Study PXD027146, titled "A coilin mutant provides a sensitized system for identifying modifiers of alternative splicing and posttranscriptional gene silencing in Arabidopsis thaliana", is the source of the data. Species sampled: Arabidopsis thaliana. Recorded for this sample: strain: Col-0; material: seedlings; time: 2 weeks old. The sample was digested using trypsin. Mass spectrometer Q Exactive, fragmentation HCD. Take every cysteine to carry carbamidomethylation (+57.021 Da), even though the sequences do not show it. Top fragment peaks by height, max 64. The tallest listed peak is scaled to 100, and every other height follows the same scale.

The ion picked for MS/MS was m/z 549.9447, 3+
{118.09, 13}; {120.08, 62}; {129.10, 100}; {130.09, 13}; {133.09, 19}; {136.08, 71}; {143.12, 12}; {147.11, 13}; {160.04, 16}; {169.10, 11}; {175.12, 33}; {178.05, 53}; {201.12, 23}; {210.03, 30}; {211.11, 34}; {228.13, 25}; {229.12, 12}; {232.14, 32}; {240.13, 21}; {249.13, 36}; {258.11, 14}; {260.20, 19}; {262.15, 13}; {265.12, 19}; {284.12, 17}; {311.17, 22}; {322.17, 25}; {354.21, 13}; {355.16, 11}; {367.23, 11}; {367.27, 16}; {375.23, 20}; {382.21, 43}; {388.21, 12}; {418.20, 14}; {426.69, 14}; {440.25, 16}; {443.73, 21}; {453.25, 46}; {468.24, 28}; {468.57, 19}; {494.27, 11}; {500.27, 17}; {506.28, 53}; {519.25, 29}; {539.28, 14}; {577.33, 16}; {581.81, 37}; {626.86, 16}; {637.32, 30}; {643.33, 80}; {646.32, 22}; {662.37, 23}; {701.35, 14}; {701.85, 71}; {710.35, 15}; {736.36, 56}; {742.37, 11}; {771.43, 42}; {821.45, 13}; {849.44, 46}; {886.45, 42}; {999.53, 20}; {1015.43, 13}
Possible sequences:
  [Acetyl]-SVQEYLDKHMLSR (99%)
Mods: acetylation on the N-terminus; Monoisotopic mass: 1646.8086 Da; Mass error: +2.2 ppm; Explained intensity: 43%; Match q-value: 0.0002; Observed mass: 1646.812 Da
Peak assignments: 175.12 [y1]; 262.15 [y2]; 375.23 [y3]; 506.28 [y4]; 643.33 [y5]; 322.17 [y5^2]; 771.43 [y6]; 886.45 [y7]; 443.73 [y7^2]; 999.53 [y8]; 500.27 [y8^2]; 581.81 [y9^2]; 646.32 [y10^2]; 710.35 [y11^2]; 229.12 [b2]; 637.32 [y10-H2O^2]; 701.35 [y11-H2O^2]; 701.85 [y11-NH3^2]; 211.11 [b2-H2O]; 201.12 [a2]; 228.13 [internal-VQ]; 258.11 [internal-QE]; 494.27 [internal-LDKH]; 136.08 [Y immonium]
Another precursor seems to contribute: APAAAAPEGLMV (2+), giving 118.09 [y1]; 169.10 [b2]; 240.13 [b3]; 249.13 [y2]; 311.17 [b4]; 382.21 [b5]; 453.25 [b6]; 736.36 [b9]; 849.44 [b10]